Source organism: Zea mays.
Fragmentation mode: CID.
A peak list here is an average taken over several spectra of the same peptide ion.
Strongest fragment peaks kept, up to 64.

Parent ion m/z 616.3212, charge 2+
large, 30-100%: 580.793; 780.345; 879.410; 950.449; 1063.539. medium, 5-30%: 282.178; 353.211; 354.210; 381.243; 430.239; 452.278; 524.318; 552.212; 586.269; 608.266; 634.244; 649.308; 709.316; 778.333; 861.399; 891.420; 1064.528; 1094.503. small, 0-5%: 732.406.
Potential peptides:
1) APIAVATNEMSK (99%)
Calculated monoisotopic mass: 1230.6278 Da
Cleavages seen: 7 of 11
Residues the ladder does not order: N8-K12
Annotation:
mz,ion
608.266,y5
709.316,y6
780.345,y7
879.410,y8
950.449,y9
1063.539,y10
580.793,y11 2+
282.178,b3
353.211,b4
452.278,b5
861.399,y8-H2O
381.243,int(PIAV)
354.210,b4 iso1
1064.528,y10 iso1